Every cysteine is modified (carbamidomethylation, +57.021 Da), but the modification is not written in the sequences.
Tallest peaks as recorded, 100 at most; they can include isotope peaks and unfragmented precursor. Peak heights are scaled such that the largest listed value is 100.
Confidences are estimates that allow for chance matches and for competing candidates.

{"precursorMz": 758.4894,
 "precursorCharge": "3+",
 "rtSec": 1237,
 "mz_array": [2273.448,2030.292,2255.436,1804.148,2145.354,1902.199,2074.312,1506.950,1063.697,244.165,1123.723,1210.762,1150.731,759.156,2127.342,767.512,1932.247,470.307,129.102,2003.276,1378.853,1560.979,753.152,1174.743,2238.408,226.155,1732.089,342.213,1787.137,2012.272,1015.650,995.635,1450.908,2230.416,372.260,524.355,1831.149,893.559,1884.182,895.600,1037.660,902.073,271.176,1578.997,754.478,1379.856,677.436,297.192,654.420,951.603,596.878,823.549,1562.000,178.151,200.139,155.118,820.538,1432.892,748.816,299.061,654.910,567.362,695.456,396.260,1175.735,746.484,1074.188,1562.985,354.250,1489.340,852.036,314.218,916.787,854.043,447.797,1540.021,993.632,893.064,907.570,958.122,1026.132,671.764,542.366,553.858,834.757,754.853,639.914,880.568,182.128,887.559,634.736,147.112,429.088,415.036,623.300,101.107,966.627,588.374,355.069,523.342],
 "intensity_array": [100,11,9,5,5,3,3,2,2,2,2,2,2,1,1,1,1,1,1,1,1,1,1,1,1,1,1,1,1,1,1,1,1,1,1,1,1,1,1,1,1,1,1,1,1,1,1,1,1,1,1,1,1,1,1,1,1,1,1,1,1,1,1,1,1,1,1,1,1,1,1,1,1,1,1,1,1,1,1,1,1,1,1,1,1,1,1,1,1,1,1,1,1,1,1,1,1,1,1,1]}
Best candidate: KAAAKPKKATKSPAKPKAVKPK
Confidence: 90%
Alternative assignments: none in contention
Cleavages seen: 19 of 21 | Species: Homo sapiens
Fragment assignments: a1+ (101.107) | y1-H2O+ (129.102) | y1+ (147.112) | b2-H2O+ (182.128) | b2+ (200.139) | y2-H2O+ (226.155) | y2+ (244.165) | b3+ (271.176) | internal AKP (297.192) | a4+ (314.218) | b4+ (342.213) | y3-H2O+ (354.250) | y3+ (372.260) | internal PKAV (396.260) | b9++ (447.797) | b5+ (470.307) | internal PKAVK (524.355) | y5+ (542.366) | b11-NH3++ (553.858) | b6+ (567.362) | b12-H2O++ (596.878) | y12++ (639.914) | b7+ (695.456) | y7+ (767.512) | b8+ (823.549) | b18-H2O++ (893.064) | b18-NH3++ (893.559) | y8+ (895.600) | b18++ (902.073) | b19++ (951.603) | y19-NH3++ (993.632) | b10+ (995.635) | b20++ (1015.650) | y20++ (1037.660) | y10+ (1063.697) | b11+ (1123.723) | y11+ (1150.731) | b12+ (1210.762) | b14+ (1378.853) | b14+ 13C (1379.856) | y14-H2O+ (1432.892) | y14+ (1450.908) | b15+ (1506.950) | y15-H2O+ (1560.979) | y15+ (1578.997) | b17+ (1732.089) | y17-NH3+ (1787.137) | y17+ (1804.148) | b19-H2O+ (1884.182) | b19+ (1902.199) | y18+ (1932.247) | y19+ (2003.276) | b20-H2O+ (2012.272) | b20+ (2030.292) | y20+ (2074.312) | b21+ (2127.342) | y21+ (2145.354) | parent+ (2273.448)

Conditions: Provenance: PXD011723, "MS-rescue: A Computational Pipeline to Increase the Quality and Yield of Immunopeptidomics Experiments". Organism of origin: Homo sapiens. The peptides were not produced by a protease digestion step. Spectra were acquired on Orbitrap Fusion Lumos.